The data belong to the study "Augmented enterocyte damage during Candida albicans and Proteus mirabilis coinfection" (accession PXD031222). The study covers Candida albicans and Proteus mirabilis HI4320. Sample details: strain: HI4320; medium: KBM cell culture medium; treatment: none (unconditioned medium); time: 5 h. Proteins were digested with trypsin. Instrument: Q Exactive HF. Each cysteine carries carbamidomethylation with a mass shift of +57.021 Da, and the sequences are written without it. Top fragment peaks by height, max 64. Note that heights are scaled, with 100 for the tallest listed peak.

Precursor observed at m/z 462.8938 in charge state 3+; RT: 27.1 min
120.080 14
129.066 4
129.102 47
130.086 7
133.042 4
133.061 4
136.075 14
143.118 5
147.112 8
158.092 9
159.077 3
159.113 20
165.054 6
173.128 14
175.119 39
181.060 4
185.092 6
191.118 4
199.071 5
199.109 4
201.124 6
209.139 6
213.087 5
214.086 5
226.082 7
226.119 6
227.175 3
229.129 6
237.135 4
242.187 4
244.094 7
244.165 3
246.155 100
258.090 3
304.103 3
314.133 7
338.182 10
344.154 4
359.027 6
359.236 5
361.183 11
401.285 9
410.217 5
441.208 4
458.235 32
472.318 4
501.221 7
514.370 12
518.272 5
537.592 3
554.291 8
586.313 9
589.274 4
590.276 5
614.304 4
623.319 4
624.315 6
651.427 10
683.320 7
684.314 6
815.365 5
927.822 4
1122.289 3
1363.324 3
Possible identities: {"ENLKSPEMPDAR": 0.99}
Molecular formula: C57H95N17O21S; Calculated monoisotopic mass: 1385.6609 Da; Bond coverage: 7 of 11; Source protein: UPF0304 protein PMI1769 (PMI1769, B4EZD7); Taxon: Proteus mirabilis; Observed mass: 1385.660 Da; Residues the ladder does not order: E1-N2, L3-S5, P6-E7
Fragment assignments: 175.12 y1 +R, 246.16 y2 +A, 361.18 y3 +D, 458.24 y4 +P, 589.27 y5 +M, 815.37 y7 +PE, 244.09 b2 +EN, 158.09 y1-NH3, 229.13 y2-NH3, 344.15 y3-NH3, 441.21 y4-NH3, 226.08 b2-H2O, 554.29 b5-H2O, 314.13 SPE internal